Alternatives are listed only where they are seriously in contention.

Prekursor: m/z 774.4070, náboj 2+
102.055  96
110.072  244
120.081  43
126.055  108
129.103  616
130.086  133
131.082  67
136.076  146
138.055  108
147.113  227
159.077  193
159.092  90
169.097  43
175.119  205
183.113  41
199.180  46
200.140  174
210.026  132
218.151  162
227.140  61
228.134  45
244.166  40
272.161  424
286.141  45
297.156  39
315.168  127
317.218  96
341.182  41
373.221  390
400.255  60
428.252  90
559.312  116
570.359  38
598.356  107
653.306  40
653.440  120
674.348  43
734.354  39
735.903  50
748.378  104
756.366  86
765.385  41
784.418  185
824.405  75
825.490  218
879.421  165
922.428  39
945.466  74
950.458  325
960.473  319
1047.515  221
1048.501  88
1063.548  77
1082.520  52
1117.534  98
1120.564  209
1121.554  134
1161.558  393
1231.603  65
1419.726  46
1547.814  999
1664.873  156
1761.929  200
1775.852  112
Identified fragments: 102.055: immonium E; 129.103: y1-H2O; 130.086: y1-NH3; 147.113: y1; 183.113: b2-NH3; 200.140: b2; 218.151: y2; 286.141: internal DIG; 297.156: b3-H2O; 315.168: b3; 317.218: y3; 400.255: a4; 428.252: b4; 570.359: a6; 598.356: b6; 748.378: y8; 879.421: y9; 950.458: y10; 1063.548: y11; 1120.564: y12; 1231.603: b13; 1419.726: y15; 1547.814: p
Putative peptide: KADIGIAMGSGTEVAK
Certainty: secure, 99%
Calculated monoisotopic mass: 1546.8025 Da | Mass error: -2.0 ppm | Explained intensity: 43% | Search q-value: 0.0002

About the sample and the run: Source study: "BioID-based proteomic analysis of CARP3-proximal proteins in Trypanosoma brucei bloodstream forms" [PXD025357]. The sample comes from Trypanosoma brucei. Sample details: material: cells; time: bloodstream form. The protease used was trypsin. The mass spectrometer used for acquisition was Q Exactive. Multiply charged fragments may be listed at their singly charged m/z, since the data were charge-deconvoluted.